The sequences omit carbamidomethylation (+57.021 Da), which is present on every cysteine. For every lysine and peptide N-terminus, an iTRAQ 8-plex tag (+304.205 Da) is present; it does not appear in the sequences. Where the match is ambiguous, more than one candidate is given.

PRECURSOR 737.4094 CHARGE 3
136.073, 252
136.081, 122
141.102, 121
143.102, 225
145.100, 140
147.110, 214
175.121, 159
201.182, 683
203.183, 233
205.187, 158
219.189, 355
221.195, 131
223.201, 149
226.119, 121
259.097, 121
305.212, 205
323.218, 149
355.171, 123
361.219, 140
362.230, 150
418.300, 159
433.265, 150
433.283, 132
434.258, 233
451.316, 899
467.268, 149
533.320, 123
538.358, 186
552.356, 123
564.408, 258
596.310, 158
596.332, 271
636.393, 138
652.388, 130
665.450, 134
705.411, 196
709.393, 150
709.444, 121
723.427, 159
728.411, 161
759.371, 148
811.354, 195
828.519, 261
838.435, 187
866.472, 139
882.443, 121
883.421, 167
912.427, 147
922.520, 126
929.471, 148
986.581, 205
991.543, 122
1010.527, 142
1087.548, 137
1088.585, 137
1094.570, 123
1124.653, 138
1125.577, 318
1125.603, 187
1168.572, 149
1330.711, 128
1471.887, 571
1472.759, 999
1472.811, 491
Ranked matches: {"GAYITEADVGTYTIK": "almost certain, 99%"}
PTMs: only the fixed ones | Chemical formula: C86[13C]14H160N22[15N]2O31 | Precursor mass error: -1.3 ppm | Share of listed intensity explained: 24% | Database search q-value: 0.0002 | Organism: Arachis hypogaea | Measured neutral mass: 2209.206 Da
Matched peaks:
136.073, 252 (immonium Y)
136.081, 122 (?)
141.102, 121 (?)
143.102, 225 (?)
145.100, 140 (?)
147.110, 214 (?)
175.121, 159 (?)
201.182, 683 (?)
203.183, 233 (?)
205.187, 158 (?)
219.189, 355 (?)
221.195, 131 (?)
223.201, 149 (?)
226.119, 121 (?)
259.097, 121 (?)
305.212, 205 (intact tag)
323.218, 149 (?)
355.171, 123 (?)
361.219, 140 (?)
362.230, 150 (b1)
418.300, 159 (?)
433.265, 150 (b2)
433.283, 132 (?)
434.258, 233 (?)
451.316, 899 (y1)
467.268, 149 (?)
533.320, 123 (?)
538.358, 186 (?)
552.356, 123 (?)
564.408, 258 (y2)
596.310, 158 (?)
596.332, 271 (b3)
636.393, 138 (?)
652.388, 130 (?)
665.450, 134 (y3)
705.411, 196 (?)
709.393, 150 (?)
709.444, 121 (?)
723.427, 159 (?)
728.411, 161 (?)
759.371, 148 (?)
811.354, 195 (?)
828.519, 261 (y4)
838.435, 187 (?)
866.472, 139 (?)
882.443, 121 (?)
883.421, 167 (?)
912.427, 147 (?)
922.520, 126 (?)
929.471, 148 (?)
986.581, 205 (y6)
991.543, 122 (?)
1010.527, 142 (b7)
1087.548, 137 (?)
1088.585, 137 (?)
1094.570, 123 (?)
1124.653, 138 (?)
1125.577, 318 (b8)
1125.603, 187 (?)
1168.572, 149 (?)
1330.711, 128 (?)
1471.887, 571 (?)
1472.759, 999 (?)
1472.811, 491 (?)

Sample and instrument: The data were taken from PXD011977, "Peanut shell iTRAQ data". Origin (species): Arachis hypogaea. Sample details: run type: fraction series; material: shell; extract: high-pH reversed-phase peptide fraction; itraq channels: mixed treatment conditions. Enzymatic digestion was performed using trypsin. The mass spectrometer used for acquisition was TripleTOF 5600.